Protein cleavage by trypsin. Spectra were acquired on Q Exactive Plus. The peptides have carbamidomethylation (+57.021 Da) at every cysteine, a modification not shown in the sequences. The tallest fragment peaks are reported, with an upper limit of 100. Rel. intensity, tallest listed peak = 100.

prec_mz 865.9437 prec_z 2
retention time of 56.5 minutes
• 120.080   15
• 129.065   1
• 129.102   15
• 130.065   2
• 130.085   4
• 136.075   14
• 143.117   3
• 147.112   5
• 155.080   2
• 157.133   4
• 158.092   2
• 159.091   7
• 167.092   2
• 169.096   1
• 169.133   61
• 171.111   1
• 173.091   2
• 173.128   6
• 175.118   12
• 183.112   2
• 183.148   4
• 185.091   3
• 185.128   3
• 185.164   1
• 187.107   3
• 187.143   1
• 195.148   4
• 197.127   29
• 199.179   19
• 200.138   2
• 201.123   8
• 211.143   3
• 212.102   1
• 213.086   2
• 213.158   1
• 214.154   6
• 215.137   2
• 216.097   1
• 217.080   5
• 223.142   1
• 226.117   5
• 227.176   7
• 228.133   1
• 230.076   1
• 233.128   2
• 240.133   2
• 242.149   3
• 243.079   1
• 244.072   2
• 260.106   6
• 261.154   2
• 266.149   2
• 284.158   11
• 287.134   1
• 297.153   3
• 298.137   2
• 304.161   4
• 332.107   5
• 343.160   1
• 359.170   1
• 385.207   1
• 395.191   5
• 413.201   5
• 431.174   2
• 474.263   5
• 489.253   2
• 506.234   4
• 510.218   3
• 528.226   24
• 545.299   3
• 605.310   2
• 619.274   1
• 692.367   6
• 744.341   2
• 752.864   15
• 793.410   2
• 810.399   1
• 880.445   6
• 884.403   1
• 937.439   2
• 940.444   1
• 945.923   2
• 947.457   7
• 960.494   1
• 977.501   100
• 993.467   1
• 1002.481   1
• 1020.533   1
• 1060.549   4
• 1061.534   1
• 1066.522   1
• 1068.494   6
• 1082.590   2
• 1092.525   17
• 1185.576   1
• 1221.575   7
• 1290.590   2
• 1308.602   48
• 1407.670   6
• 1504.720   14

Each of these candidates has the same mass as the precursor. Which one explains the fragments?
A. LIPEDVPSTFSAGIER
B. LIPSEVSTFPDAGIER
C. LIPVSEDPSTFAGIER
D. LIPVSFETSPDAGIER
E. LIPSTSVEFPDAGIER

C = LIPVSEDPSTFAGIER. Count the b and y ions that match: 9 for A, 9 for B, 16 for C, 10 for D and 8 for E.

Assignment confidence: 0.90
Annotated peaks: 175.118 [y1+] | 304.161 [y2+] | 474.263 [y4+] | 545.299 [y5+] | 692.367 [y6+] | 793.410 [y7+] | 880.445 [y8+] | 977.501 [y9+] | 489.253 [y9++] | 1092.525 [y10+] | 1221.575 [y11+] | 1308.602 [y12+] | 1407.670 [y13+] | 1504.720 [y14+] | 752.864 [y14++] | 227.176 [b2+] | 158.092 [y1-NH3+] | 287.134 [y2-NH3+] | 1290.590 [y12-H2O+] | 744.341 [y14-NH3++] | 199.179 [a2+] | 129.065 [int. AG] | 143.117 [int. GI-CO] | 169.096 [int. VS-H2O] | 169.133 [int. PV-CO] | 171.111 [int. GI] | 183.148 [int. IP-CO] | 185.091 [int. PS] | 187.107 [int. VS] | 197.127 [int. PV] | 211.143 [int. IP] | 213.086 [int. DP] | 217.080 [int. SE] | 242.149 [int. AGI] | 266.149 [int. PVS-H2O] | 284.158 [int. PVS] | 332.107 [int. SED] | 413.201 [int. PVSE] | 431.174 [int. VSED] | 528.226 [int. PVSED] | 120.080 [immonium F]